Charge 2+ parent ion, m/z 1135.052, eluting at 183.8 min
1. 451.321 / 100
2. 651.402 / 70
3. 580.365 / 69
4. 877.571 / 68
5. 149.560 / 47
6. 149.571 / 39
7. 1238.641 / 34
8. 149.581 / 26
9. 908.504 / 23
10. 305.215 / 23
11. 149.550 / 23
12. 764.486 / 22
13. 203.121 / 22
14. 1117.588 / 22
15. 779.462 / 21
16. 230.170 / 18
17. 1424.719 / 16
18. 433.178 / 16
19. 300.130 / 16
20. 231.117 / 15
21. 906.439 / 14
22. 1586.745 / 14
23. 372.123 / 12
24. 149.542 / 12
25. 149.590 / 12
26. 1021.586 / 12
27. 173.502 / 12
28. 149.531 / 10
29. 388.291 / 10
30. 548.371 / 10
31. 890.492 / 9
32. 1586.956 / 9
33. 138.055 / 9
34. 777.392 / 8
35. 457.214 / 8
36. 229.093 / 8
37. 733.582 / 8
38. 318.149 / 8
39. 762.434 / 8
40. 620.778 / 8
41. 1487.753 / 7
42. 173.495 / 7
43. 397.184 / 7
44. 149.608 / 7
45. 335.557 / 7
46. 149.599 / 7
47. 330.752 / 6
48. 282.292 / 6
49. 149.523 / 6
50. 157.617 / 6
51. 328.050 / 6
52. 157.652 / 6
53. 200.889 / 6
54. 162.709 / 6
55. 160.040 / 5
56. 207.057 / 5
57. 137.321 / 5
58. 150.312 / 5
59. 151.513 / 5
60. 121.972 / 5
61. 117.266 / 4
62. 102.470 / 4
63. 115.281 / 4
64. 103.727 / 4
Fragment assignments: y1 (451.321), y2 (580.365), y3 (651.402), y4 (779.462), y5 (908.504), y6 (1021.586), y8 (1238.641), y9 (1424.719), b2 (231.117), b3 (318.149), b4 (433.178), y4-NH3 (762.434), y5-H2O (890.492), a2 (203.121), int NN (229.093), int NNA (300.130), whole tag (305.215)
Sequence: MVSDINNAWGC[+57.0215]LEQAEK[+304.2071]
How sure: 99%
Modifications: carbamidomethylation on C11 and a TMTpro tag on K17; Calculated monoisotopic mass: 2268.0839 Da; Explained intensity: 46%; Observed mass: 2268.089 Da

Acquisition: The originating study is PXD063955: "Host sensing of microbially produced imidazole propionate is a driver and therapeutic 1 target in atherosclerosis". Organism(s): Mus musculus. The proteins underwent trypsin digestion. Data were collected with HCD fragmentation on Orbitrap Fusion.